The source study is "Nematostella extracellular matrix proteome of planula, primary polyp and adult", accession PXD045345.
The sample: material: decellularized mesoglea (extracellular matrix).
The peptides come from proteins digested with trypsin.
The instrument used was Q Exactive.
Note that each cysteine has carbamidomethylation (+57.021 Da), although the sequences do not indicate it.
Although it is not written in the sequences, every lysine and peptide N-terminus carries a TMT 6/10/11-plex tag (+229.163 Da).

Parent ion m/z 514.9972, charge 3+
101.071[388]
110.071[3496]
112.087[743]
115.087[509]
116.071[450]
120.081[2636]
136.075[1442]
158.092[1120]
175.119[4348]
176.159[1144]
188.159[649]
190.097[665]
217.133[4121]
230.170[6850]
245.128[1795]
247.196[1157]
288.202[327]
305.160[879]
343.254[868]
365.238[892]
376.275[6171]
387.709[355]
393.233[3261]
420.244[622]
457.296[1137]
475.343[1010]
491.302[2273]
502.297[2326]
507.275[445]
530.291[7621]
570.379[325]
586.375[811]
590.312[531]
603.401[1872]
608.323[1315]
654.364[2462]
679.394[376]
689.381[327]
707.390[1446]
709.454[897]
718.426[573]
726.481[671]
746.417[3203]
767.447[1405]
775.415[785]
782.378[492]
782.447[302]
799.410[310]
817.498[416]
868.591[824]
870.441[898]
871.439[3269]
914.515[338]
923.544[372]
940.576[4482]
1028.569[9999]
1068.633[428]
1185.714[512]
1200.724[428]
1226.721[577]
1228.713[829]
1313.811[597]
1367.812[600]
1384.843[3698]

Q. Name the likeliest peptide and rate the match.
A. LNLRVDQVK (confident)

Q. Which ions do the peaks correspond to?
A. 101.071 immonium Q, 112.087 immonium R-NH3, 230.170 intact tag, 343.254 b_1, 376.275 y_1, 457.296 b_2, 475.343 y_2, 570.379 b_3, 586.375 y_3-NH3, 603.401 y_3, 709.454 b_4-NH3, 718.426 y_4, 726.481 b_4, 817.498 y_5, 923.544 b_6-NH3, 940.576 b_6, 1068.633 b_7, 1200.724 y_8

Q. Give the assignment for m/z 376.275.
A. Ion: y_1. m/z: 376.275. Corresponds to the last residue (K), charge 1+.

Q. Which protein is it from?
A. Malate dehydrogenase, cytoplasmic (NEMVEDRAFT_v1g185681, A7S4V3), residues 171 to 179.